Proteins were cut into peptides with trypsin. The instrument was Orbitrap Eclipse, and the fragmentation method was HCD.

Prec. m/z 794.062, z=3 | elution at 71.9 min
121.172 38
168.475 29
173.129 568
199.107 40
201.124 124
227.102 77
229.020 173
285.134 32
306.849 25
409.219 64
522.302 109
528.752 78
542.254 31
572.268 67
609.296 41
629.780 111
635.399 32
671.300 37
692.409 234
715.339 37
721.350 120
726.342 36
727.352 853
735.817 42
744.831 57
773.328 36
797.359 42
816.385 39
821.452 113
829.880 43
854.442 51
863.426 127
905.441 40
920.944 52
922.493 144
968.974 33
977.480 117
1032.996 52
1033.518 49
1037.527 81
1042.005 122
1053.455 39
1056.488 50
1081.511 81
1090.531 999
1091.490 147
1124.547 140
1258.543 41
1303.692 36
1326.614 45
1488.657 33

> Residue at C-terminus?
Arginine (R)

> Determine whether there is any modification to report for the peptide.
Nope.

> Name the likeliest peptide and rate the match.
SLPELDRDKSDSDTEGLLFSR (99%)

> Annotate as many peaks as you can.
  173.13 a2
  199.11 PE-CO internal
  201.12 b2
  227.10 PE internal
  409.22 y3
  522.30 y4
  635.40 y5
  692.41 y6
  726.34 PELDRD internal
  727.35 y19^3+
  821.45 y7
  863.43 y15^2+
  920.94 y16^2+
  922.49 y8
  968.97 y17-NH3^2+
  977.48 y17^2+
  1033.00 y18-H2O^2+
  1037.53 y9
  1042.01 y18^2+
  1081.51 y19-H2O^2+
  1090.53 y19^2+
  1124.55 y10
  1326.61 y12